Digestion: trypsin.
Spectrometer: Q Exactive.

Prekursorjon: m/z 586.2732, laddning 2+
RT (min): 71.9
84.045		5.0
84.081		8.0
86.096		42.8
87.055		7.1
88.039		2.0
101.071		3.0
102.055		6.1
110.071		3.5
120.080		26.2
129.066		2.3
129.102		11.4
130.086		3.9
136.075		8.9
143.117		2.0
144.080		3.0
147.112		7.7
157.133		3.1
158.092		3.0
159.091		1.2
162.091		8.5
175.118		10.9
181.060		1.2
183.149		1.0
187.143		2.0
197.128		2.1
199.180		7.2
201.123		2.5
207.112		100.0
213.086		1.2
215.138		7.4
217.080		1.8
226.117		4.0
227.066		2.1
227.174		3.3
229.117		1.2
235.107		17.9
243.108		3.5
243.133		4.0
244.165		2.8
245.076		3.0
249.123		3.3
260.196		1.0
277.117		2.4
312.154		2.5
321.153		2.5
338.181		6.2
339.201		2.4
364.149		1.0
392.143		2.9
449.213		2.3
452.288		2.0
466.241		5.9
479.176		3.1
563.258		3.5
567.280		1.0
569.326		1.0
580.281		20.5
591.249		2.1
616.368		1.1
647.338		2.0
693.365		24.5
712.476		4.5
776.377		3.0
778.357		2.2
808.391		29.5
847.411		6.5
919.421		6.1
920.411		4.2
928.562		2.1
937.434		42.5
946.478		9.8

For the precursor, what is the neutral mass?
Using (m/z − 1.00728) × 2, the mass is 1170.532 Da.

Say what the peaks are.
mz,ion
207.112,a2
86.096,imm(L/I)
937.434,y7
808.391,y6
120.080,imm(F)
693.365,y5
580.281,y4
235.107,b2
175.118,y1
136.075,imm(Y)
87.055,imm(N)
338.181,y2
919.421,y7-H2O
102.055,imm(E)
466.241,y3
84.045,imm(E-H2O)
920.411,y7-NH3
563.258,y4-NH3
243.108,internal NQ
249.123,internal FE-CO
479.176,b4
245.076,internal ED
101.071,imm(Q)
158.092,y1-NH3
392.143,internal FED
321.153,y2-NH3
201.123,internal DI-CO
277.117,internal FE
449.213,y3-NH3
227.066,internal ED-H2O
88.039,imm(D)
217.080,internal ED-CO
229.117,internal DI
364.149,b3

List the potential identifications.
SFEDINQYR, confident

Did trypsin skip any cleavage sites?
None were missed.